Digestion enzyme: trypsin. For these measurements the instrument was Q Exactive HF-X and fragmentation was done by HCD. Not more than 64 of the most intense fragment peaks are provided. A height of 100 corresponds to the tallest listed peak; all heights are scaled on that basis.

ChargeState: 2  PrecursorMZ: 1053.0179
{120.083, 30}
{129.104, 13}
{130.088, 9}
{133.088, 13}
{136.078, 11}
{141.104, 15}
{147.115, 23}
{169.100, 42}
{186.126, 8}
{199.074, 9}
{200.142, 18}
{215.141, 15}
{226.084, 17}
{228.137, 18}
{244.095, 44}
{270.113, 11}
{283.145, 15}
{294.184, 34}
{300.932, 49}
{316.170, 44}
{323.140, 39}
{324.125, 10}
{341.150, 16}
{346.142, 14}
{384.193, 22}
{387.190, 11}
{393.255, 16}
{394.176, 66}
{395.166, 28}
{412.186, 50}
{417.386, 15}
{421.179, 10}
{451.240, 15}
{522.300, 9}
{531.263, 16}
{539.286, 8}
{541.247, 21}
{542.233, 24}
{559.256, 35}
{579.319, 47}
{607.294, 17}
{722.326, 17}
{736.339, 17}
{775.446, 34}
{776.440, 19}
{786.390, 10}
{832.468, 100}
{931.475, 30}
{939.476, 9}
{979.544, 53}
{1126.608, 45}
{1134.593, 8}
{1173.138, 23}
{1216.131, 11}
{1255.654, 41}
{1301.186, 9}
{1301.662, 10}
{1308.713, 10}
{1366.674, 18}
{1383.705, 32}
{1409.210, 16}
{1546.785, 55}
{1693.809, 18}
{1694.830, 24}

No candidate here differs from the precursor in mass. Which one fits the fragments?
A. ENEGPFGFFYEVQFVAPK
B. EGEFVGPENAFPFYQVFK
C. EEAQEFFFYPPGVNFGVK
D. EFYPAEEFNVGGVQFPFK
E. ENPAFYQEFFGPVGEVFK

Best fit: E

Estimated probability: 0.99
Peak annotations: 147.115 (y1), 294.184 (y2), 393.255 (y3), 522.300 (y4), 579.319 (y5), 775.446 (y7), 832.468 (y8), 979.544 (y9), 1126.608 (y10), 1255.654 (y11), 1383.705 (y12), 1546.785 (y13), 931.475 (y16++), 244.095 (b2), 341.150 (b3), 412.186 (b4), 559.256 (b5), 722.326 (b6), 129.104 (y1-H2O), 130.088 (y1-NH3), 1366.674 (y12-NH3), 226.084 (b2-H2O), 323.140 (b3-H2O), 324.125 (b3-NH3), 394.176 (b4-H2O), 395.166 (b4-NH3), 541.247 (b5-H2O), 542.233 (b5-NH3), 384.193 (a4), 531.263 (a5), 141.104 (int(PA-CO)), 169.100 (int(PA)), 283.145 (int(NPA)), 316.170 (int(PAF)), 421.179 (int(YQE)), 607.294 (int(PAFYQ)), 736.339 (int(PAFYQE)), 120.083 (immonium F), 136.078 (immonium Y)